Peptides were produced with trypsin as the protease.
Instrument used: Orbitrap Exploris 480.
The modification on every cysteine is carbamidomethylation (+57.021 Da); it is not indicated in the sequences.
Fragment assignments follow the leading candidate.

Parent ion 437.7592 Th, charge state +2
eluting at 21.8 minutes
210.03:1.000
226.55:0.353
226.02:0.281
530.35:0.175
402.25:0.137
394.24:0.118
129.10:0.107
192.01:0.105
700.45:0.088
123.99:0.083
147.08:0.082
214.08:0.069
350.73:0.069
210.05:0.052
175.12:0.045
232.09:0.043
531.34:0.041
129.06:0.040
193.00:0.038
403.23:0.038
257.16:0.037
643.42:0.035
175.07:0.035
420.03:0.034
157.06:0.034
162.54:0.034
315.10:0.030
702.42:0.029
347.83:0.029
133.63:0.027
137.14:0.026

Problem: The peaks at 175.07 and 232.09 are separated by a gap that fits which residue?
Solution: A difference of 57.02 is observed; it matches glycine (G), residue mass 57.02.

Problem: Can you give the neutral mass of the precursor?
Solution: It is 873.504 Da, since (m/z − 1.00728) × 2 gives that value.

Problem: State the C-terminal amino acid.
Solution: The residue is arginine (R).

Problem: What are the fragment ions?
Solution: {"y1": 175.12, "y3": 402.25, "y4": 530.35, "y5": 643.42, "y6": 700.45, "y6(2+)": 350.73, "y7(2+)": 394.24, "b2": 175.07, "b3": 232.09, "y4-NH3(2+)": 257.16, "b2-H2O": 157.06, "b3-H2O": 214.08, "a2": 147.08}

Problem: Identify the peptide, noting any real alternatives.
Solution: SSGLKINR (99%)

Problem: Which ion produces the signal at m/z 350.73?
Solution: m/z 350.73 represents y6(2+), namely the last 6 residues (GLKINR), charge 2+.

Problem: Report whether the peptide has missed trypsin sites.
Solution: It contains 1, located after K5.

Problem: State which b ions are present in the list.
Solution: b2 and b3.

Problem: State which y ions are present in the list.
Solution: y1, y3, y4, y5, y6 and y7.